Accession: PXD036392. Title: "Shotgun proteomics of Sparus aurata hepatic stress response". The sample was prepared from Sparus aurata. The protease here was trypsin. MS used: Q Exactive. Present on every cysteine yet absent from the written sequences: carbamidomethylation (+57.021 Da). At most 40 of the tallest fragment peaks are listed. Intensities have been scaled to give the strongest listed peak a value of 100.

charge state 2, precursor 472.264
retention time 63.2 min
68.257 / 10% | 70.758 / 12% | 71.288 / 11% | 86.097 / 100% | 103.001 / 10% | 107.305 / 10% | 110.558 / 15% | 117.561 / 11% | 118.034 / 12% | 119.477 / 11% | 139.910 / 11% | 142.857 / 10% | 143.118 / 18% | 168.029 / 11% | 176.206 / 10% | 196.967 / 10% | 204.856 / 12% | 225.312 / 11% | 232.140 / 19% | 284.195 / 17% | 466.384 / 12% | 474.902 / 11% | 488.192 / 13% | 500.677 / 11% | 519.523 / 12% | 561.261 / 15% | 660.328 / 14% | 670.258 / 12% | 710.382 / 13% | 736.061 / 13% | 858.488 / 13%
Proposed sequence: GLIVDVDGR
Assignment confidence: good, 90%
Modified residues: none
Explained intensity: 39%
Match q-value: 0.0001
Protein: protein-glutamine gamma-glutamyltransferase (tgm2l, A0A671VEC6)
Location: 72-80
Taxon: Sparus aurata
Residues whose order the peaks leave open: G1-I3, D5-D7, G8-R9
Ions assigned:
86.10,immonium L/I
143.12,a2
232.14,y2
284.20,b3
561.26,y5
660.33,y6